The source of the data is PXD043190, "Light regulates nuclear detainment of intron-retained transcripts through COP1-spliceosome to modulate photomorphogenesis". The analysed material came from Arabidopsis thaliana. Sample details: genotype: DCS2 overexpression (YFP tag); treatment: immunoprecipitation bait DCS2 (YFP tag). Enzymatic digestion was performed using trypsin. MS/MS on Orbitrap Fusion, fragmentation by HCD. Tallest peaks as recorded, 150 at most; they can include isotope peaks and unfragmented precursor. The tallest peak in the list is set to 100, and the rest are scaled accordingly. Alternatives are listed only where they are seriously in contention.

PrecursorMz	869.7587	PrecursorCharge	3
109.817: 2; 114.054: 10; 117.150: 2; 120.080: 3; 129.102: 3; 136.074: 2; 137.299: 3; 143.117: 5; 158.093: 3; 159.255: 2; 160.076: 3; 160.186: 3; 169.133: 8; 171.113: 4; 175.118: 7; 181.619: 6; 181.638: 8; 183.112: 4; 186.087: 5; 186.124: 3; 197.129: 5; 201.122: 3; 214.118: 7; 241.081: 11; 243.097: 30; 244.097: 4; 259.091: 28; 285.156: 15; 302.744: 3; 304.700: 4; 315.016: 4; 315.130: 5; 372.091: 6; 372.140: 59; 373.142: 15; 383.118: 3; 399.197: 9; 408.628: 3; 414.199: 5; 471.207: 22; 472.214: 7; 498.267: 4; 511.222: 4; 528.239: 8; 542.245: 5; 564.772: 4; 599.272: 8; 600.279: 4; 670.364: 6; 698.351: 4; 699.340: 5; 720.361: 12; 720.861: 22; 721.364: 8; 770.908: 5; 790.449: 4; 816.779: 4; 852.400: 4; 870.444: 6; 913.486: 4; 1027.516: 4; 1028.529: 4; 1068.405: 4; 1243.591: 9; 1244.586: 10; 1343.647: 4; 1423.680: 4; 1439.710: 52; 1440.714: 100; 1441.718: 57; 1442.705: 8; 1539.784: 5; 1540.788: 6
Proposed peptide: [+42.0106]-AEEVAENVNAVPVSEDELYGFKR (0.90)
Formula: C114H175N29O41; Error: +1.6 ppm; Share of listed intensity explained: 41%; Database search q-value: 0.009; Neutral mass: 2606.254 Da; Stretches of unproven order: E6-V11, P12-V13, S14-E15, D16-L18, Y19-K22
Annotation:
114.054 → b1
120.080 → F immonium
136.074 → Y immonium
158.093 → y1-NH3
175.118 → y1
243.097 → b2
244.097 → b2 13C
285.156 → internal VNA
315.130 → internal AEN
372.140 → b3
373.142 → b3 13C
399.197 → internal NVNA
414.199 → internal VAEN
471.207 → b4
472.214 → b4 13C
542.245 → b5
670.364 → y5
720.361 → y12^2
1027.516 → y8
1243.591 → y10
1244.586 → y10 13C
1439.710 → y12